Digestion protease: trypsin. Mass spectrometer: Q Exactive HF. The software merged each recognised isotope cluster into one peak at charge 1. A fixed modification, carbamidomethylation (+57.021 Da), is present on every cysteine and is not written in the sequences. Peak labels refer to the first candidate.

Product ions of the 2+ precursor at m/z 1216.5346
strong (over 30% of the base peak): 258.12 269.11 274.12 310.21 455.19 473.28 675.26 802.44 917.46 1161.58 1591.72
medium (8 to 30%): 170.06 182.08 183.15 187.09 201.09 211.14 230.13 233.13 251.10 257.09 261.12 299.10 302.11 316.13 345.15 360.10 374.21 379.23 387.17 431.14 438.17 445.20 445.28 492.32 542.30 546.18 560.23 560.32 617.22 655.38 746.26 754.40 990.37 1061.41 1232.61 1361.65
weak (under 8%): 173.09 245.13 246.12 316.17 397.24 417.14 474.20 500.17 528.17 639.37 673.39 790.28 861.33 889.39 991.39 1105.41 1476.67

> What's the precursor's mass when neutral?
Neutral mass = 2 × (m/z − 1.00728) = 2431.055 Da.

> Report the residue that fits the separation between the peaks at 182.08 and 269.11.
Observed 87.03, residue mass 87.03, matched to serine (S).

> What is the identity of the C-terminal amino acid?
That is tyrosine (Y).

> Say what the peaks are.
y1 +Y at 182.08, y2 +S at 269.11, y3 +W at 455.19, b2 +YP at 261.12, b3 +I at 374.21, b4 +V at 473.28, b5 +S at 560.32, b6 +I at 673.39, b7 +E at 802.44, b8 +D at 917.46, b10 +PF at 1161.58, b11 +A at 1232.61, b12 +E at 1361.65, b13 +D at 1476.67, b14 +D at 1591.72, y2-H2O at 251.10, b5-H2O at 542.30, b6-H2O at 655.38, a2 at 233.13, a4 at 445.28, internal-AE-CO at 173.09, internal-PI-CO at 183.15, internal-AE at 201.09, internal-PI at 211.14, internal-AW-CO at 230.13, internal-PF at 245.13, internal-WS-CO at 246.12, internal-AW at 258.12, internal-WS at 274.12, internal-DW at 302.11, internal-PIV at 310.21, internal-WE at 316.13, internal-PFA at 316.17, internal-AWS at 345.15, internal-EDD at 360.10, internal-WEA at 387.17, internal-PIVS at 397.24, internal-DDW at 417.14, internal-AEDD at 431.14, internal-PFAE at 445.20, internal-EAWS at 474.20, internal-EDDW at 546.18, internal-PFAED at 560.23, internal-PFAEDD at 675.26

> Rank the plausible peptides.
YPIVSIEDPFAEDDWEAWSY
Match probability: 99%
Runners-up: none in contention

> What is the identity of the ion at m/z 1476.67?
The signal at m/z 1476.67 is annotated b13: the first 13 residues (YPIVSIEDPFAED), charge 1+.

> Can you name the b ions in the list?
b2, b3, b4, b5, b6, b7, b8, b10, b11, b12, b13 and b14.

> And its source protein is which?
Enolase (BJF96_g7533, A0A2J8FR21), residues 291 to 310.